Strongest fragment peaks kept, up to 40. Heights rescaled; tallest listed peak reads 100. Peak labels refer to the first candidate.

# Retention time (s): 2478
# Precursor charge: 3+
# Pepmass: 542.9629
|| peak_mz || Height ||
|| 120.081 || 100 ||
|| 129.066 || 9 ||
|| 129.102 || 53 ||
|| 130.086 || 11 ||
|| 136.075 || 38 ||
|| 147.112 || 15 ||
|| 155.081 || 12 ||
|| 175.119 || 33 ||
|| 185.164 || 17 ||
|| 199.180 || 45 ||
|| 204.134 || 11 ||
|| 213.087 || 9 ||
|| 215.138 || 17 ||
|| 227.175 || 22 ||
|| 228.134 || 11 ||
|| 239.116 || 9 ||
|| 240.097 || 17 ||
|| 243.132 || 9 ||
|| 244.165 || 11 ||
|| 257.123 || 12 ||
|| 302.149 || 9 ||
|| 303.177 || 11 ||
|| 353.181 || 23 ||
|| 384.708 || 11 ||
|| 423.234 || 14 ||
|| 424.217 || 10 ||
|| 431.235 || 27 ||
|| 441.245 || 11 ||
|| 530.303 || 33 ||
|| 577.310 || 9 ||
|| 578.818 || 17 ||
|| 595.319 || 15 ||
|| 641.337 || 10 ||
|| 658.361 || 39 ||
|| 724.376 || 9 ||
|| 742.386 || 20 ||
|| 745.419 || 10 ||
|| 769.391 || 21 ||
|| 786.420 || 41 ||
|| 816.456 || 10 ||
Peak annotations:
175.119 → y1
303.177 → y2
431.235 → y3
530.303 → y4
658.361 → y5
786.420 → y6
257.123 → b2
441.245 → b4
595.319 → b6
742.386 → b7
641.337 → y5-NH3
769.391 → y6-NH3
239.116 → b2-H2O
240.097 → b2-NH3
353.181 → b3-NH3
423.234 → b4-H2O
424.217 → b4-NH3
577.310 → b6-H2O
724.376 → b7-H2O
155.081 → int(PG)
228.134 → int(VQ)
302.149 → int(PGF)
120.081 → imm. F
Top candidate: QQLAPGFVQQVQQR
Match probability: 0.99
Formula: C71H115N23O21 | Calculated monoisotopic mass: 1625.8638 Da | Error: +1.9 ppm | Intensity explained: 61% | Protein match: J domain-containing protein (PHATRDRAFT_18036, B7FRV0) | Residues: 200-213 | Protein's organism: Phaeodactylum tricornutum | Precursor neutral mass: 1625.867 Da | Order taken from the database: L3-A4, P5-G6

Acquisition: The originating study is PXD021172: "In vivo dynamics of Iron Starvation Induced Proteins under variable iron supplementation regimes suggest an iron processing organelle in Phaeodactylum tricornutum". The sample under study is from Phaeodactylum tricornutum. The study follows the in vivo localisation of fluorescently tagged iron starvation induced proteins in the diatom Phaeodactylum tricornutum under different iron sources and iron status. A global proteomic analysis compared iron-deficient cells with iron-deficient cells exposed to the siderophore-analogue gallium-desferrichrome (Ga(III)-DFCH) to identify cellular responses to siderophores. Conditions of this sample: material: cells. Protein cleavage by trypsin. Measured on Q Exactive Plus.